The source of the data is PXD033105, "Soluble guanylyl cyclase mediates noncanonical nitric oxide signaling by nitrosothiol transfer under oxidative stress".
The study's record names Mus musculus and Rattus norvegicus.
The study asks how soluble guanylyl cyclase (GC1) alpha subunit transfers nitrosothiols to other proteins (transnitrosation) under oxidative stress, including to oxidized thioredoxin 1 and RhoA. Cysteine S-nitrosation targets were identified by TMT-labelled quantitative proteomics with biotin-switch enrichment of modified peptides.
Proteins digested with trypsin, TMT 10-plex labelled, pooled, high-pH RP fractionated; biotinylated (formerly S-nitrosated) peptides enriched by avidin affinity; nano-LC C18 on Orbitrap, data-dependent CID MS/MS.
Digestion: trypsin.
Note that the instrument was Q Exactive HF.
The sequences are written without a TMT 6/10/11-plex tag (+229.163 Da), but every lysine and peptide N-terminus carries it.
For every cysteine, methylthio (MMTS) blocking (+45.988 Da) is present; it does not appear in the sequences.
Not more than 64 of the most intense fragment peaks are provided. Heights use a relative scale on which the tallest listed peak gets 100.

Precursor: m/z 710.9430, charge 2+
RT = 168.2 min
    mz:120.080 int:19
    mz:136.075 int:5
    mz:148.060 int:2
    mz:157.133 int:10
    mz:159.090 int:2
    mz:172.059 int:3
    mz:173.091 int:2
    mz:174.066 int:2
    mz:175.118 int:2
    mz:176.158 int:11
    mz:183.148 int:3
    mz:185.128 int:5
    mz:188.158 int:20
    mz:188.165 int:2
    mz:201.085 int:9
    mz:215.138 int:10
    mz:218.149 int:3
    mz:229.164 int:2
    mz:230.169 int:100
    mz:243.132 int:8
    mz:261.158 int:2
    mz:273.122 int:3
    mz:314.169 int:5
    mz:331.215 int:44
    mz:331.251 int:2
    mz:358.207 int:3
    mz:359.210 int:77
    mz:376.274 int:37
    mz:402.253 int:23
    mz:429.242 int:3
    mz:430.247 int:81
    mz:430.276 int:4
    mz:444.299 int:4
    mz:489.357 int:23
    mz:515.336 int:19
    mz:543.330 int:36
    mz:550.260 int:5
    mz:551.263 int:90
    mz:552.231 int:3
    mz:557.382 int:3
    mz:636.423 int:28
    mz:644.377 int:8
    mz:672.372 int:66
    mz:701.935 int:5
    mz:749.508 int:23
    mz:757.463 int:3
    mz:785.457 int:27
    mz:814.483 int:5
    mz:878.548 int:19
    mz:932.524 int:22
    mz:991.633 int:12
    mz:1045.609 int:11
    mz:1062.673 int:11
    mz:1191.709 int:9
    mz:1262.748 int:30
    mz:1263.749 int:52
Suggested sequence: EAIEIFLK, 0.99
Mods: only the fixed ones
Precursor error: -2.0 ppm
Backbone bonds with an ion: 7 of 7
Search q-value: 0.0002
Order not shown by the fragments: none
Labelled peaks:
ion	m/z
y(1) +K	376.274
y(2) +L	489.357
y(3) +F	636.423
y(4) +I	749.508
y(5) +E	878.548
y(6) +I	991.633
y(7) +A	1062.673
b(1) +E	359.210
b(2) +A	430.247
b(3) +I	543.330
b(4) +E	672.372
b(5) +I	785.457
b(6) +F	932.524
b(7) +L	1045.609
a(1)	331.215
a(2)	402.253
a(3)	515.336
a(4)	644.377
a(5)	757.463
precursor-H2O^2	701.935
internal AI-CO	157.133
internal AI	185.128
internal IE-CO	215.138
internal IE	243.132
internal IF	261.158
internal AIE	314.169
immonium F	120.080
cleaved tag	230.169